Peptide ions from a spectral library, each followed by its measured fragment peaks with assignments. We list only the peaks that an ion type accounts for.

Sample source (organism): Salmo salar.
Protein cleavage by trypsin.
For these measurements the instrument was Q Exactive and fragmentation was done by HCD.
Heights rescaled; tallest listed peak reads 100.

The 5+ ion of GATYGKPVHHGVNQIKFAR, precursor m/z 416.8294
158.0927 5 y1-NH3
175.1192 51 y1
186.1240 44 GK internal
195.0881 12 HG internal
219.1135 15 FA internal
243.1092 11 NQ internal
246.1560 16 y2
247.1311 6 HH-CO internal
275.1254 21 HH internal
294.1546 5 HGV internal
334.1877 17 PVH internal
390.5583 27 y10 3+
393.2252 80 y3
408.1991 5 HGVN internal
436.2454 22 y11 3+
471.2448 6 PVHH internal
501.6181 33 y13 3+
501.9506 36 y13 3+ isotope
504.2923 9 y4-NH3
516.8019 34 y9 2+
521.3209 100 y4
563.3187 15 y15 3+
576.8246 6 y10-NH3 2+
585.3322 69 y10 2+
627.3349 6 PVHHGV internal
634.4067 34 y5
653.8624 23 y11 2+
751.9228 31 y13 2+
752.4246 34 y13 2+ isotope
762.4594 15 y6
859.4816 5 y7-NH3
876.5039 25 y7
1032.5969 57 y9
1169.6614 22 y10
Certainty: very strong, 99%

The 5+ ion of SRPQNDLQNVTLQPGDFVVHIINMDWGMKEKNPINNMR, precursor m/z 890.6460
350.2176 9 VHI internal
406.2069 9 b7 2+
417.1766 21 PGDF internal
455.1904 9 PQND internal
470.2387 30 b8 2+
516.2432 25 PGDFV internal
518.7418 16 b9-NH3 2+
527.2579 46 b9 2+
568.2762 18 b10-NH3 2+
576.7925 41 b10 2+
615.3126 23 PGDFVV internal
618.3101 24 b11-H2O 2+
618.8063 39 b11-NH3 2+
622.3335 8 y10 2+
627.3132 24 b11 2+
698.3208 84 b6
744.3779 69 y6
809.4018 38 y13 2+
809.9053 47 y13 2+ isotope
811.4033 54 b7
858.4280 48 y7
911.4674 18 a8
939.4616 67 b8
985.8260 100 y25 3+
989.4597 16 y16 2+
1025.5100 9 a9
1036.4806 9 b9-NH3
1046.0050 19 y17 2+
1046.5043 37 y17 2+ isotope
1053.5039 63 b9
1102.5369 16 y18 2+
1103.0436 29 y18 2+ isotope
1115.5634 38 y9
1124.5818 23 a10
1152.5745 23 b10
1162.5658 8 y19-NH3 2+
1171.0817 43 y19 2+
1220.6019 25 y20 2+
1235.6178 16 b11-H2O
1236.6058 9 b11-NH3
1243.6390 18 y10
1253.6254 16 b11
1343.6697 15 y22 2+
1431.7042 14 y12
1478.2283 44 y25 2+
1617.7946 22 y13
Certainty: very strong, 99%

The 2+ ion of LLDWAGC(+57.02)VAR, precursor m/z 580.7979
86.0975 100 imm(L/I)
112.0875 1 imm(R-NH3)
133.0432 3 imm(C(cam))
143.1179 3 VA-CO internal
158.0929 1 y1-NH3
159.0915 16 imm(W)
171.1125 1 VA internal
175.1189 15 y1
199.1805 41 a2
218.0604 4 GC(+57.02) internal
227.1752 12 b2
246.1562 4 y2
274.1175 7 DW-CO internal
289.0956 1 AGC(+57.02) internal
302.1129 6 DW internal
317.1278 1 GC(+57.02)V internal
328.1986 1 y3-NH3
342.2013 10 b3
345.2235 1 y3
373.1508 3 DWA internal
388.1619 1 AGC(+57.02)V internal
401.6881 3 y7-NH3 2+
505.2561 3 y4
562.2765 28 y5
633.3129 30 y6
819.3926 21 y7
917.3936 2 y8-NH3
934.4194 34 y8
1047.4967 3 y9
1048.4927 3 y9 isotope
Certainty: very strong, 99%

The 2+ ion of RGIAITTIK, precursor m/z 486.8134
84.0819 61 imm(K-NH3)
86.0976 100 imm(L/I)
112.0877 4 imm(R-NH3)
129.1025 67 y1-H2O
130.0865 36 y1-NH3
147.1127 41 y1
256.1666 4 b5 2+
260.1976 10 y2
398.2527 13 b4
511.3345 10 b5
594.3719 6 b6-H2O
612.3796 3 b6
685.4371 5 a7
695.4197 13 b7-H2O
713.4271 12 b7
798.5143 14 y8-H2O
Certainty: very strong, 98%